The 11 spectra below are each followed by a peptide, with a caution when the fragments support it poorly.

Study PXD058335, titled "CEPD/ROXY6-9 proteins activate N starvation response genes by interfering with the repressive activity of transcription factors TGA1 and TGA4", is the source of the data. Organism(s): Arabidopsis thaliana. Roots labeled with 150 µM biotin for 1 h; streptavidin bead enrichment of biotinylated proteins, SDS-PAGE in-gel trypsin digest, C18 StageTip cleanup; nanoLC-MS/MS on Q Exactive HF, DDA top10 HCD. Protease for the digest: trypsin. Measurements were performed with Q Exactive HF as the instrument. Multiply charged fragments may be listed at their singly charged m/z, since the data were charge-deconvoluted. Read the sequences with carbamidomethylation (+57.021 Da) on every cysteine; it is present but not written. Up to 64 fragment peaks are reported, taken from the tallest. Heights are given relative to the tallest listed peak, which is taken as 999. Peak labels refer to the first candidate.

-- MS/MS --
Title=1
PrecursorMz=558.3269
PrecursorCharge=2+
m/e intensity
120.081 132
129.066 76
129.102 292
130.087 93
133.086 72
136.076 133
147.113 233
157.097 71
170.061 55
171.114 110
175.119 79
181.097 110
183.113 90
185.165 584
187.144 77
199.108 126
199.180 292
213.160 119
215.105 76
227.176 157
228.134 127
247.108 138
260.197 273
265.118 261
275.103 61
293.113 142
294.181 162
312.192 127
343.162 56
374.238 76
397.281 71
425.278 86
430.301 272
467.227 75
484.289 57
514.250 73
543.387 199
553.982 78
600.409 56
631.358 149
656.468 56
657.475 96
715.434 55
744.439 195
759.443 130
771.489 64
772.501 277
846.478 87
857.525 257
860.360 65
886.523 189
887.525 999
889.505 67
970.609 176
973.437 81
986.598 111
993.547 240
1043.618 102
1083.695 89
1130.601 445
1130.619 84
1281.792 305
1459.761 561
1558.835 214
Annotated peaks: nothing assigned
Interpretation: unknown

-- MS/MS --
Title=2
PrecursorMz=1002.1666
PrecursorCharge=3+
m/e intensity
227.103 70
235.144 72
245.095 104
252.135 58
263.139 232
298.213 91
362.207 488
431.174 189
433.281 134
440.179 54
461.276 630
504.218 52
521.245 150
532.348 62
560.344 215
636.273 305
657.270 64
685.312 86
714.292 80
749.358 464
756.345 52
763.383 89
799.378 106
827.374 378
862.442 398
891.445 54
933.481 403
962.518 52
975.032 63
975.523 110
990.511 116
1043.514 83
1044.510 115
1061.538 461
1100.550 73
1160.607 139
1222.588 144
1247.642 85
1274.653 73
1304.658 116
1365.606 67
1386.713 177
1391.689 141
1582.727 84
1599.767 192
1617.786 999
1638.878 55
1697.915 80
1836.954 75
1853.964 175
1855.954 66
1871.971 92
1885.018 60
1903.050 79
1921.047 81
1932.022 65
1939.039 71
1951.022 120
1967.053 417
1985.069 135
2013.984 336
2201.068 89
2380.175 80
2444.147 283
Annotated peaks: nothing assigned
Interpretation: none found

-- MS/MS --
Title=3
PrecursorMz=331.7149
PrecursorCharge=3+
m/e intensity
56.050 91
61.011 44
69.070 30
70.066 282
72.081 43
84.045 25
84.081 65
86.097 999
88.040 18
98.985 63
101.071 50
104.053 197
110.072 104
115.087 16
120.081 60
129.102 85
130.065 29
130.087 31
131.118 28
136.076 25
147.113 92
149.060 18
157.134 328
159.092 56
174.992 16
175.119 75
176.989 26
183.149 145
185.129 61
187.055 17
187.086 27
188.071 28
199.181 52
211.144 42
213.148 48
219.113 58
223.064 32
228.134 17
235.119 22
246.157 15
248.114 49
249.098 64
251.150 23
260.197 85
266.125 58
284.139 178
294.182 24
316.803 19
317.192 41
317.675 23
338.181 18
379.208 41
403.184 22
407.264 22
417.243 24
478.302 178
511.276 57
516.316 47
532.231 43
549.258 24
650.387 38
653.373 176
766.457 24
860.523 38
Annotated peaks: nothing assigned
Interpretation: not identified

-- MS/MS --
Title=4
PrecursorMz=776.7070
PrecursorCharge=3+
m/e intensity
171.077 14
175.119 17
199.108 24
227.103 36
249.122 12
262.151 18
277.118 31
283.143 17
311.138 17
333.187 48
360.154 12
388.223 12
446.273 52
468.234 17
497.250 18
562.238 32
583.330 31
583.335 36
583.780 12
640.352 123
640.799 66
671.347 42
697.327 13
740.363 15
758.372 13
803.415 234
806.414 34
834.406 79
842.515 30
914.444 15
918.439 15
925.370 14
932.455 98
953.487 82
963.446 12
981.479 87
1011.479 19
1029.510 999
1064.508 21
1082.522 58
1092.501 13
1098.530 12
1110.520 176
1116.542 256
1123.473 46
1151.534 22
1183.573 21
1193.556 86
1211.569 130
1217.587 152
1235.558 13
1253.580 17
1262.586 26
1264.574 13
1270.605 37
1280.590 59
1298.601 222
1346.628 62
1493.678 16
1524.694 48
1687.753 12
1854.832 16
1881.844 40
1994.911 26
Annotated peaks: nothing assigned
Interpretation: no confident match

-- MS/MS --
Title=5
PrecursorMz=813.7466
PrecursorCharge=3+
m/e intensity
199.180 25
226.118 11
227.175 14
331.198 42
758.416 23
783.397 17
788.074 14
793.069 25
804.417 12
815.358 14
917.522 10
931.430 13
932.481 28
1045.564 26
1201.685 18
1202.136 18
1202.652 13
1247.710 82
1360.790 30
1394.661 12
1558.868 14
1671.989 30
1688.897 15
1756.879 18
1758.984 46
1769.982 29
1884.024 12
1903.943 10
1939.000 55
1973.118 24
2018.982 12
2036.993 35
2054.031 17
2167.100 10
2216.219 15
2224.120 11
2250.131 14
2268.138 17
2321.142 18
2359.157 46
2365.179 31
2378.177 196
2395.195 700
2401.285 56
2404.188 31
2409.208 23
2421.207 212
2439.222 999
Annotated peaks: nothing assigned
Interpretation: no confident match

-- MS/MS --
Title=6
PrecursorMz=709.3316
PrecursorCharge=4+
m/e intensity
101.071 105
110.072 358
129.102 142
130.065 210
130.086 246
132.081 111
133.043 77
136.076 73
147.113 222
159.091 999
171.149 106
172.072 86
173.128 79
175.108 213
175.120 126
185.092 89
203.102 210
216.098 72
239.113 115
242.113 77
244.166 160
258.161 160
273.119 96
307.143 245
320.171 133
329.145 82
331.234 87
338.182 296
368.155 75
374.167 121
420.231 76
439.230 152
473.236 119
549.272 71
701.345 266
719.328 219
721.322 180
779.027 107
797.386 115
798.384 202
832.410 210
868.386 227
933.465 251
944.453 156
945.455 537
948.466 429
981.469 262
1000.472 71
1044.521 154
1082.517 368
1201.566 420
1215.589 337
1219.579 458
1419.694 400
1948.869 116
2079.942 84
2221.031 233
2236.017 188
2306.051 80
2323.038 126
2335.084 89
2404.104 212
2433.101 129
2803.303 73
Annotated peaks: nothing assigned
Interpretation: no reliable match

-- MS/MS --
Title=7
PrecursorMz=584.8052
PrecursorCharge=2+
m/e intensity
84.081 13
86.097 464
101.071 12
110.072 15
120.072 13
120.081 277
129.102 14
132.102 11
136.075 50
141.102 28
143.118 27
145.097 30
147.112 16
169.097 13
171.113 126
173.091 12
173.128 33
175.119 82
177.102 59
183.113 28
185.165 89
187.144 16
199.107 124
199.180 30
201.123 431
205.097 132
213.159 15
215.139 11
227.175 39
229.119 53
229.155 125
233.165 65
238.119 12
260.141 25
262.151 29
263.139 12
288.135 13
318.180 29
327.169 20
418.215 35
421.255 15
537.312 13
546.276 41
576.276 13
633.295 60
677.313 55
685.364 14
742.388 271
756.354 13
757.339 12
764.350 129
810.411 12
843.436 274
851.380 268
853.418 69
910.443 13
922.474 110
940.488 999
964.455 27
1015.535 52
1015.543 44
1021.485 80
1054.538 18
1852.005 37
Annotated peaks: [(86.10, "imm L/I"), (120.08, "imm F"), (136.08, "imm Y"), (171.11, "int. PT-28"), (175.12, "y(1)"), (199.11, "int. PT"), (201.12, "a(2)"), (229.12, "b(2)"), (421.26, "y(3)"), (685.36, "y(5)"), (742.39, "y(6)"), (843.44, "y(7)"), (922.47, "y(8)-18"), (940.49, "y(8)")]
Interpretation: DIPTGTYFVR (85%)
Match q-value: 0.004
Order not fixed by the main ion series: D1-I2, T6-Y7, F8-V9

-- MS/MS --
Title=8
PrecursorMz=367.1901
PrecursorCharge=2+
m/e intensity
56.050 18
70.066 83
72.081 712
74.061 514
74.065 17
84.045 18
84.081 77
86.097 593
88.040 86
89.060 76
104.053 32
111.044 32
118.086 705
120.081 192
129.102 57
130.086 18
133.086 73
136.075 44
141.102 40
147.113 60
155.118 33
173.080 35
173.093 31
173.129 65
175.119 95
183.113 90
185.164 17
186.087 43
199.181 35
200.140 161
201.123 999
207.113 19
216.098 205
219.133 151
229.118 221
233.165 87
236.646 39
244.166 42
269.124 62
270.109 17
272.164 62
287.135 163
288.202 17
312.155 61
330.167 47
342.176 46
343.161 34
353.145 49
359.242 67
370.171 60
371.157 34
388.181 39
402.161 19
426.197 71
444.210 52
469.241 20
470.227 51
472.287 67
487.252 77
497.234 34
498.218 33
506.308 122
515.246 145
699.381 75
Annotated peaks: [(72.08, "imm V"), (74.06, "imm T"), (86.10, "imm L/I"), (88.04, "a(1)"), (118.09, "y(1)"), (173.09, "int. AT"), (186.09, "int. NA"), (201.12, "a(2)"), (216.10, "int. TN"), (219.13, "y(2)"), (229.12, "b(2)"), (269.12, "int. TNA-18"), (272.16, "y(3)-18"), (287.14, "int. TNA"), (312.16, "b(3)-18"), (330.17, "b(3)"), (388.18, "int. TNAT"), (426.20, "b(4)-18"), (444.21, "b(4)"), (487.25, "y(5)-18"), (497.23, "b(5)-18"), (498.22, "b(5)-17"), (515.25, "b(5)")]
Interpretation: DLTNATV (70%)

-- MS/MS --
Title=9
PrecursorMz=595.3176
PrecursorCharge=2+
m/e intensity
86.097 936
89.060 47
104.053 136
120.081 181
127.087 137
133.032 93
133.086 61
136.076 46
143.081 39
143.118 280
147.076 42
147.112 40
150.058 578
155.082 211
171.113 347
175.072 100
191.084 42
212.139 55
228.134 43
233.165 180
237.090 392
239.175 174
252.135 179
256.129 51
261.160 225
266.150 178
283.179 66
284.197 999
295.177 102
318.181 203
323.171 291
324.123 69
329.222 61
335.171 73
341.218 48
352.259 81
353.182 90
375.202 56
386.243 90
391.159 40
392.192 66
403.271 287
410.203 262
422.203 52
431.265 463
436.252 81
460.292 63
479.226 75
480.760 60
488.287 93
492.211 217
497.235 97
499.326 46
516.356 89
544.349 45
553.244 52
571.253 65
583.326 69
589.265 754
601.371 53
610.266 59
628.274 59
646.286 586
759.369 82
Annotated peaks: nothing assigned
Interpretation: none found

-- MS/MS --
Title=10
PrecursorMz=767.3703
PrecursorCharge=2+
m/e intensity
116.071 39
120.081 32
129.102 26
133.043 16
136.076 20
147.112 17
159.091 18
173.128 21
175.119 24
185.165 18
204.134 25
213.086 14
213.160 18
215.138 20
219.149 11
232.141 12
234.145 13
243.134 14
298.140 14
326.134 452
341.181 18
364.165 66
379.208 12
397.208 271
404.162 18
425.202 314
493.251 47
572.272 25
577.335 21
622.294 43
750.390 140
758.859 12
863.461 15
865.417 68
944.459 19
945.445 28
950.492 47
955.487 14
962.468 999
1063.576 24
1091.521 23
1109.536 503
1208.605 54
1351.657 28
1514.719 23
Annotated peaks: nothing assigned
Interpretation: unidentified

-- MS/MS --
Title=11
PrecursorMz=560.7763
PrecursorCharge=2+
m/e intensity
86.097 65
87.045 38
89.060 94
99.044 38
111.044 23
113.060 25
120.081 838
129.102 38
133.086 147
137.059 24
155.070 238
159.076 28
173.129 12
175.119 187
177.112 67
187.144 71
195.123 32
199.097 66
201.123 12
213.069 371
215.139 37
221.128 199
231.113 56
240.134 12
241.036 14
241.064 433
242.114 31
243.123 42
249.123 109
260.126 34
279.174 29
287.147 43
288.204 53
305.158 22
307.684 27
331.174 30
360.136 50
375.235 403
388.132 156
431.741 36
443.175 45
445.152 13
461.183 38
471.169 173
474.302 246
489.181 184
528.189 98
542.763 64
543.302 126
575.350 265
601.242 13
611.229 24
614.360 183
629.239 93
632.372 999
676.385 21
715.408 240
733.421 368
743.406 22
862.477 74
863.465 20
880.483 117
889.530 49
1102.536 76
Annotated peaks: nothing assigned
Interpretation: no confident match